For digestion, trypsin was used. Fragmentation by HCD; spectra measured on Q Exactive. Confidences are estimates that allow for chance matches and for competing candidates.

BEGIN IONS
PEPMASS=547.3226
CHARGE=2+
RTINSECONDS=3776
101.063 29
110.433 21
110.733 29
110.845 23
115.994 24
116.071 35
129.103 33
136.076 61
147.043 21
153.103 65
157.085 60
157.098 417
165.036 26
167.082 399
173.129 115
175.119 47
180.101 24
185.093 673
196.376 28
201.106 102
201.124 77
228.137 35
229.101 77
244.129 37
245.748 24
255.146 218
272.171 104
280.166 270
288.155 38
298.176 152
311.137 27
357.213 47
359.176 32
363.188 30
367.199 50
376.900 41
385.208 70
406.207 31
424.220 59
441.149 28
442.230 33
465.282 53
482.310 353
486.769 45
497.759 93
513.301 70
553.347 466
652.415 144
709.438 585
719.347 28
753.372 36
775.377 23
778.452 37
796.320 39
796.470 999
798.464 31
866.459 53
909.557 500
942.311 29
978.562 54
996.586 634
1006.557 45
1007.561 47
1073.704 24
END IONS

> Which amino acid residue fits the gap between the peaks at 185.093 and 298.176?
It works out to 113.083, which fits leucine or isoleucine (L/I) (residue mass 113.084).

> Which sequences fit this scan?
PSLSGVAPLPR [99%]

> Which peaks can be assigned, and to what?
  796.470 y_8+
  185.093 b_2+
  996.586 y_10+
  709.438 y_7+
  909.557 y_9+
  553.347 y_5+
  157.098 a_2+
  167.082 b_2-H2O+
  482.310 y_4+
  280.166 b_3-H2O+
  255.146 y_2-NH3+
  298.176 b_3+
  652.415 y_6+
  173.129 internal SL-CO
  272.171 y_2+
  201.124 internal SL
  385.208 b_4+
  424.220 b_5-H2O+
  465.282 y_4-NH3+
  367.199 b_4-H2O+
  175.119 y_1+
  357.213 a_4+
  288.155 internal SLS
  244.129 internal SGV
  778.452 y_8-H2O+
  228.137 internal GVA
  442.230 b_5+

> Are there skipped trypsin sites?
No missed sites.

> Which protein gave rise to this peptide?
Host cell factor 1 (HCFC1, P51610), residues 245 to 255.

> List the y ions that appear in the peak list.
y1, y2, y4, y5, y6, y7, y8, y9 and y10.

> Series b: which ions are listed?
b2, b3, b4 and b5.